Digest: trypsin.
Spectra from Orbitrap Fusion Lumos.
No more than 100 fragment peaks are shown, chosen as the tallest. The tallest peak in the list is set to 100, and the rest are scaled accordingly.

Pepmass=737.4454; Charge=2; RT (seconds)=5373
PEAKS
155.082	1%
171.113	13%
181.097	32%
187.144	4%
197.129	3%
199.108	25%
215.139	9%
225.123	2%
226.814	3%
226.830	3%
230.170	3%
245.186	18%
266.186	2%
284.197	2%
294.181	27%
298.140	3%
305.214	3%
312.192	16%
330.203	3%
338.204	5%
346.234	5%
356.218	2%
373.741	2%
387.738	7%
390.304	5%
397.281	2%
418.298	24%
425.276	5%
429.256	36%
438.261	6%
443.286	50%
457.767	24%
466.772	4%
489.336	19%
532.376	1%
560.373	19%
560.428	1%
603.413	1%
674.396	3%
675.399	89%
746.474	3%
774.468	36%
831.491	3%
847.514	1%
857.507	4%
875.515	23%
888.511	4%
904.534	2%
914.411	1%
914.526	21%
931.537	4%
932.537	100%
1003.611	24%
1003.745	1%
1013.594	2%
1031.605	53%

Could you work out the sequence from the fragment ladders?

The precursor at m/z 737.4454 with charge 2+ has a neutral mass of 1472.876 Da.

y ions: C-terminus first, starting mass water plus a proton (19.018):
y2 245.186: +226.168 = perhaps L/I + L/I
y3 346.234: +101.048 = T
y4 443.286: +97.052 = P
y 914.526: +471.240 = a gap of unknown composition
Final y -> MH+: 559.36 = a gap consistent with R + V, after taking off the terminal +304.21

b series from the N-terminal end, starting value H+ (1.007):
b1 418.298: +417.291 = L/I with the terminal +304.21
b2 489.336: +71.038 = A
b3 560.373: +71.037 = A
b4 675.399: +115.026 = D
b5 774.468: +99.069 = V
b6 875.515: +101.047 = T
b7 932.537: +57.022 = G
b8 1031.605: +99.068 = V

Putting the steps together: (+304.21)-LAADVTGVPT<gap 226.168>. This is not a full sequence. L is written for L/I.

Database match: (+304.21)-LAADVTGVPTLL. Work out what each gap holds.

226.168 = LL (calculated 226.168)
The whole peptide comes to 1472.877 Da, against 1472.876 measured.

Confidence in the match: 99%
Marked peaks: 171.113: int(PT-CO), 181.097: int(PT-H2O), 187.144: int(TL-CO), 197.129: int(VP), 199.108: int(PT), 215.139: int(TL), 245.186: y2, 294.181: int(PTL-H2O), 305.214: intact tag, 312.192: int(PTL), 346.234: y3, 390.304: a1, 418.298: b1, 425.276: y4-H2O, 443.286: y4, 489.336: b2, 532.376: a3, 560.373: b3, 675.399: b4, 746.474: a5, 774.468: b5, 857.507: b6-H2O, 875.515: b6, 914.526: y9, 932.537: b7, 1003.611: a8, 1013.594: b8-H2O, 1031.605: b8